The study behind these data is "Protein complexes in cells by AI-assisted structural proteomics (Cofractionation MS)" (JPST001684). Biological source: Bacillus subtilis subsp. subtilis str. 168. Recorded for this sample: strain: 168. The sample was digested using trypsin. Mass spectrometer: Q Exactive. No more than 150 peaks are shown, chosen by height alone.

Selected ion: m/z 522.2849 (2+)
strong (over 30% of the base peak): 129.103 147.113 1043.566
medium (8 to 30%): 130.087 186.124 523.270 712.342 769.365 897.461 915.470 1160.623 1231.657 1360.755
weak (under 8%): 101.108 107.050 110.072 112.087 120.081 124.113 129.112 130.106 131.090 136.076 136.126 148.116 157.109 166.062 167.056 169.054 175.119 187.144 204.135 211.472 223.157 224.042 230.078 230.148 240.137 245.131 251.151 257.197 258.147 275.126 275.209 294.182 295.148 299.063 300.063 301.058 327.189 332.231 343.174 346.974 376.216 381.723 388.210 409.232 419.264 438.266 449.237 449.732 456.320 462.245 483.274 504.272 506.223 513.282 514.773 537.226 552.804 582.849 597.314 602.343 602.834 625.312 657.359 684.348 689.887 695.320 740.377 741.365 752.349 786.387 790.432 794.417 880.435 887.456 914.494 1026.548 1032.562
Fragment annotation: 147.113 y1, 275.209 y2, 332.231 y3, 419.264 y4, 887.456 y8, 462.245 b4, 625.312 b5, 712.342 b6, 769.365 b7, 897.461 b8, 449.237 b8^2, 129.103 y1-18, 130.087 y1-17, 257.197 y2-18, 695.320 b6-17, 752.349 b7-17, 880.435 b8-17, 129.112 a1, 597.314 a5, 684.348 a6, 741.365 a7, 513.282 p-18^2, 1043.566 p, 101.108 imm. K, 112.087 imm. R-17, 120.081 imm. F, 136.076 imm. Y, 130.106 y1-18 13C, 131.090 y1-17 13C, 148.116 y1 13C
Best match: RFASYSGKK
Estimated probability: 99%
Runners-up: n/a
Modified residues: none
Formula: C47H74N14O13
Calculated monoisotopic mass: 1042.5560 Da
Intensity explained: 65%
Protein: Benzil reductase ((S)-benzoin forming) (yueD, O32099)
Position in protein: 119-127
Species: Bacillus subtilis
Observed mass: 1042.555 Da
Order taken from the database: F2-S4